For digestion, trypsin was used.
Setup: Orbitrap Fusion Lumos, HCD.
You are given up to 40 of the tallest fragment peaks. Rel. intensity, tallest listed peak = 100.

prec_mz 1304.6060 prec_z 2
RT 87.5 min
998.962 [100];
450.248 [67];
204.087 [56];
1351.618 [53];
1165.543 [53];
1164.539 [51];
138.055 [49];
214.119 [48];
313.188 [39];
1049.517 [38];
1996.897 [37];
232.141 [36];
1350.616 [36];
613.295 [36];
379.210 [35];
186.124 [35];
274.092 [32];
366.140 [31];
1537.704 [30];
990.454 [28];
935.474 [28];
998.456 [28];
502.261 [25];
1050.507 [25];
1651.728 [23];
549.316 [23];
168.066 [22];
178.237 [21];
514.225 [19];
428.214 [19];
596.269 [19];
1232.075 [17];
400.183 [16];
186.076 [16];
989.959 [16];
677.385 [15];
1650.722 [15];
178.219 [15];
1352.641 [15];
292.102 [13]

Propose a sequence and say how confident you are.
NVVDGQPFTNWWDNGSNQVAFGR
How sure: almost certain

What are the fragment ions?
450.248	y4
1351.618	y12 isotope
1165.543	y11 isotope
1164.539	y11
214.119	b2
313.188	b3
1049.517	y10
232.141	y2
1350.616	y12
613.295	b6
379.210	y3
186.124	a2
990.454	y17-NH3++ isotope
935.474	y9
998.456	y17++
549.316	y5
428.214	b4
596.269	b6-NH3
400.183	internal VDGQ
989.959	y17-NH3++